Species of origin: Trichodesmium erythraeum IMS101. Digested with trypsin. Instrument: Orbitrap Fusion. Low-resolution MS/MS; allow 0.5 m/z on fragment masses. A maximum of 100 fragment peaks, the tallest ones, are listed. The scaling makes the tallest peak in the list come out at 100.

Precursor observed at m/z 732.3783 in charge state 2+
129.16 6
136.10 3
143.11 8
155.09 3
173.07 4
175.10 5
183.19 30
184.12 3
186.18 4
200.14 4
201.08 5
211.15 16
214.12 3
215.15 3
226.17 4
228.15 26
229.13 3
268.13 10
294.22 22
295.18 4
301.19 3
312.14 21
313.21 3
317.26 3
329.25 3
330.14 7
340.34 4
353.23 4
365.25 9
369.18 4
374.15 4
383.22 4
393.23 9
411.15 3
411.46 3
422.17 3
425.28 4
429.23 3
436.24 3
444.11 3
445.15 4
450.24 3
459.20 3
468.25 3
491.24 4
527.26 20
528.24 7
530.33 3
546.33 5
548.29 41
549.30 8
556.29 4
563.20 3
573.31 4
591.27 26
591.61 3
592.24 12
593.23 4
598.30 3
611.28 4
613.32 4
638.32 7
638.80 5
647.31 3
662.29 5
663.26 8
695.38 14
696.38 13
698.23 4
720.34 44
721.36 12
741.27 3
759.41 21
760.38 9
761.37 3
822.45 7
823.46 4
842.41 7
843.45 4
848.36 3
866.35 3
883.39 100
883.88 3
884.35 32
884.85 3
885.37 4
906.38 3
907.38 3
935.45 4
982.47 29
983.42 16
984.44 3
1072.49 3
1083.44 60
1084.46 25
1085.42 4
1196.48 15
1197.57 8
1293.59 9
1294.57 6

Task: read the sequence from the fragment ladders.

Since the precursor at m/z 732.3783 has charge 2+, its neutral mass is 1462.742 Da.

y ions, from the C-terminus, starting at water plus a proton (19.018):
y1 175.10: +156.08 = R
y(n) 491.24: +316.14 = perhaps C(+57.02) + R (order unknown)
y(n) 548.29: +57.05 = G
y(n) 663.26: +114.97 = D
y(n) 720.34: +57.08 = G
y(n) 883.39: +163.05 = Y
y(n) 982.47: +99.08 = V
y(n) 1083.44: +100.97 = T
y(n) 1196.48: +113.04 = L/I
y(n) 1293.59: +97.11 = P
From the final y ion to the full peptide (MH+): 170.16 = perhaps A + V, or G + L/I (order unknown)

Combined: [170.16]PLTVYGDG[316.14]R. These steps give only the mass of each gap. Any L could be I.

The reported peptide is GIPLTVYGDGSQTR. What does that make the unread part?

GI weighs 170.106, for the gap of 170.16.
SQT weighs 316.138, for the gap of 316.14.
Calculated mass 1462.742 Da; observed 1462.742 Da.

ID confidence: 99%
Annotated peaks: [(136.10, "immonium Y"), (143.11, "a2+"), (175.10, "y1+"), (268.13, "b3+"), (353.23, "a4+"), (491.24, "y4+"), (530.33, "y5-H2O+"), (548.29, "y5+"), (549.30, "y5+ iso1"), (647.31, "y12++"), (663.26, "y6+"), (720.34, "y7+"), (721.36, "y7+ iso1"), (866.35, "y8-NH3+"), (883.39, "y8+"), (982.47, "y9+"), (983.42, "y9+ iso1"), (1083.44, "y10+"), (1084.46, "y10+ iso1"), (1196.48, "y11+"), (1197.57, "y11+ iso1"), (1293.59, "y12+"), (1294.57, "y12+ iso1")]